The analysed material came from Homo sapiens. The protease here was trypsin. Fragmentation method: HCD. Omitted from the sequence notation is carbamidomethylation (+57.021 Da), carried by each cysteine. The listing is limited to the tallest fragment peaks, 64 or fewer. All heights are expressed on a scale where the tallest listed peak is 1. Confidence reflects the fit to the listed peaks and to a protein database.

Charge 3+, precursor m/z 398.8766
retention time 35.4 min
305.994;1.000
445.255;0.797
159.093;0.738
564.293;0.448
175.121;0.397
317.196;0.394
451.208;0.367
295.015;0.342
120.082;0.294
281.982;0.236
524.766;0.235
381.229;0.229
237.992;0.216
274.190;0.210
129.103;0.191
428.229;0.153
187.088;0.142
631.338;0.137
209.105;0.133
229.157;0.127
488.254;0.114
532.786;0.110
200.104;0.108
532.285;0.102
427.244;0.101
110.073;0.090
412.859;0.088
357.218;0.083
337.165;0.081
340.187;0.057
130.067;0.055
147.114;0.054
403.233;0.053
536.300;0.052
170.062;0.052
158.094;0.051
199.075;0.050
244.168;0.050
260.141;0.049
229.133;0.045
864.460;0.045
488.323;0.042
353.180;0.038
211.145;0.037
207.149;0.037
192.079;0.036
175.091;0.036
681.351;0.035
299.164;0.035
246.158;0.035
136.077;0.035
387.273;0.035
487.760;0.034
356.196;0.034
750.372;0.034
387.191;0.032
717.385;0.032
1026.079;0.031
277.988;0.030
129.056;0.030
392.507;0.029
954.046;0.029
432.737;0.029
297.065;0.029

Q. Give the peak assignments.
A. 445.255 (y(4)), 159.093 (W immonium), 564.293 (b(5)), 175.121 (y(1)), 317.196 (y(3)), 451.208 (b(4)), 428.229 (y(4)-NH3), 631.338 (y(5)), 209.105 (b(2)), 200.104 (internal-QA), 427.244 (y(4)-H2O), 110.073 (H immonium), 337.165 (b(3)), 536.300 (a(5)), 158.094 (y(1)-NH3), 229.133 (y(2)-NH3), 246.158 (y(2)), 356.196 (internal-QNL), 750.372 (b(6))

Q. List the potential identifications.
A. AHQNLWQAAR (almost certain)

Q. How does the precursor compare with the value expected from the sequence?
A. Theoretical m/z = 398.8757, thus error = +2.2 ppm.

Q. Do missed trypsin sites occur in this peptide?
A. No.

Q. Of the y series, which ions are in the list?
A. y1, y2, y3, y4 and y5.